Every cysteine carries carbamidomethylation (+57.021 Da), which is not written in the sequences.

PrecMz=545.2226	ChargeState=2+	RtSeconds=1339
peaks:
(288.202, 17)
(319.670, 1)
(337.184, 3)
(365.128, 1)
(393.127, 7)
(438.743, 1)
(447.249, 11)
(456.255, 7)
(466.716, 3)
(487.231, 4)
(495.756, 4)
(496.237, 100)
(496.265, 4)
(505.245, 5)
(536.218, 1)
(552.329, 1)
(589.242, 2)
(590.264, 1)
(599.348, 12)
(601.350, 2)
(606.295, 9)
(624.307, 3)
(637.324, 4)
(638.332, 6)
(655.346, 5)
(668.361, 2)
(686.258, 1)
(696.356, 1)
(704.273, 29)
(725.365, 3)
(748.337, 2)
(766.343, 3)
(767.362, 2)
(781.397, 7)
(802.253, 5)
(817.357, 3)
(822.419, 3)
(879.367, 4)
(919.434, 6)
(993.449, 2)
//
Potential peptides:
1. S[Phospho]RS[Phospho]PVDLR (very strong, 99%)
Molecular formula: C38H70N14O19P2
Calculated mass: 1088.4417 Da
Precursor mass error: -10.1 ppm
Backbone bonds with an ion: 3 of 7
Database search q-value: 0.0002
Precursor neutral mass: 1088.431 Da
Identified fragments: 288.20 y2, 599.35 y5, 766.34 y6, 802.25 b6, 668.36 y6-H3PO4, 748.34 y6-H2O, 393.13 b3-H3PO4, 589.24 b5-H3PO4, 704.27 b6-H3PO4, 817.36 b7-H3PO4, 496.24 p-H3PO4(2+), 536.22 p-H2O(2+)

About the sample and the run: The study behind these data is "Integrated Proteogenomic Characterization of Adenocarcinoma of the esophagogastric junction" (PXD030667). Organism: Homo sapiens. Cleavage enzyme: trypsin. Tandem mass spectra were obtained on autoflex.